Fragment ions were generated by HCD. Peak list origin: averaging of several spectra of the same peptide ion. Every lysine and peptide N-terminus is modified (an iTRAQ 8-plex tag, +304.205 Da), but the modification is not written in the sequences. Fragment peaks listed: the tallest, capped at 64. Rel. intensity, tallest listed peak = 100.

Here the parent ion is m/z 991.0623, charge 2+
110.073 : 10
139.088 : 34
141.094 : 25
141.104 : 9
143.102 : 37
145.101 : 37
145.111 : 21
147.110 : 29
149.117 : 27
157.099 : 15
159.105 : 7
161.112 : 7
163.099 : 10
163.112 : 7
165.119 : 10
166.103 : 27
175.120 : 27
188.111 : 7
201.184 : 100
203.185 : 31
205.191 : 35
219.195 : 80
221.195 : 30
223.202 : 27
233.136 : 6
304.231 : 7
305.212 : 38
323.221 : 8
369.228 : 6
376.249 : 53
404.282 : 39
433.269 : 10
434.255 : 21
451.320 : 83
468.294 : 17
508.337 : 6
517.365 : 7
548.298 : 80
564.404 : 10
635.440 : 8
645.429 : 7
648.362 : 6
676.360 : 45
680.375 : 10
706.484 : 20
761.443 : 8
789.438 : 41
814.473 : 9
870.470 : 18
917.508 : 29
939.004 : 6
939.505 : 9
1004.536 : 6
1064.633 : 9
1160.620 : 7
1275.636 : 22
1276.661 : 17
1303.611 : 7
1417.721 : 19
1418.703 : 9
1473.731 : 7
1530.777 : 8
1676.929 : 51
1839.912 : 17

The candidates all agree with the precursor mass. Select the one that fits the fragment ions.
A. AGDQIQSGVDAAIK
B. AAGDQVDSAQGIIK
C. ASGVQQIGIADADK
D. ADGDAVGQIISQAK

AGDQIQSGVDAAIK, option A. Counting the matched b and y ions gives 16 for A, 5 for B, 3 for C and 4 for D.

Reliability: very high
Peaks accounted for:
305.212,tag ion
376.249,b1
433.269,b2
451.320,y1
548.298,b3
564.404,y2
635.440,y3
648.362,a4
676.360,b4
706.484,y4
761.443,a5
789.438,b5
917.508,b6
1004.536,b7
1064.633,y8
1160.620,b9
1275.636,b10
1417.721,b12
1418.703,b12 iso1
1530.777,b13